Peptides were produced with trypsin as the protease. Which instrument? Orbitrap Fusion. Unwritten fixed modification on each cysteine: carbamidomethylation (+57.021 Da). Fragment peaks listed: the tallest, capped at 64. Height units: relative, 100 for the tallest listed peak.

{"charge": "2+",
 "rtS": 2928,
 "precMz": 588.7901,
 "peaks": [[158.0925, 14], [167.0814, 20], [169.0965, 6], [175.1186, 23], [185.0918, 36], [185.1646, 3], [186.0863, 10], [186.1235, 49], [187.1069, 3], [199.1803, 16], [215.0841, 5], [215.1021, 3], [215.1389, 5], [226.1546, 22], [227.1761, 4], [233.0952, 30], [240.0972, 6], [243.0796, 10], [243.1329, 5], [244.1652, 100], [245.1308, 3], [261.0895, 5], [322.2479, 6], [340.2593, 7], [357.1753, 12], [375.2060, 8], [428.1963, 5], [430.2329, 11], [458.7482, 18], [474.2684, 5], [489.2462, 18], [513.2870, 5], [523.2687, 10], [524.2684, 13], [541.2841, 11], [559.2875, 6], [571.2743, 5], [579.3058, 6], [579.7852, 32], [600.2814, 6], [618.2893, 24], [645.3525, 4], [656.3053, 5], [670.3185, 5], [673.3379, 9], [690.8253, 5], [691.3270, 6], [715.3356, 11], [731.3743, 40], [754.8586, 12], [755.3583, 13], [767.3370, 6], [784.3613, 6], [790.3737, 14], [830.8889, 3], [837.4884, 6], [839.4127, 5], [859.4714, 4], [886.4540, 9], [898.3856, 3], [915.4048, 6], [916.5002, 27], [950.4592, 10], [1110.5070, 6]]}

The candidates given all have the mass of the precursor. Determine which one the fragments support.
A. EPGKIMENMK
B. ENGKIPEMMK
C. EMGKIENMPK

C, EMGKIENMPK.

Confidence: firm, 99%
Peak annotations: {"186.1235": "GK internal", "215.1389": "IE-CO internal", "226.1546": "y2-H2O", "233.0952": "a2", "243.0796": "b2-H2O", "243.1329": "IE internal", "244.1652": "y2", "261.0895": "b2", "357.1753": "IEN internal", "375.2060": "y3", "428.1963": "b4-H2O", "430.2329": "y7++", "458.7482": "y8++", "489.2462": "y4", "524.2684": "y9++", "541.2841": "b5-H2O", "559.2875": "b5", "579.7852": "p-H2O++", "600.2814": "y5-H2O", "618.2893": "y5", "670.3185": "b6-H2O", "731.3743": "y6", "784.3613": "b7-H2O", "859.4714": "y7", "915.4048": "b8-H2O", "916.5002": "y8"}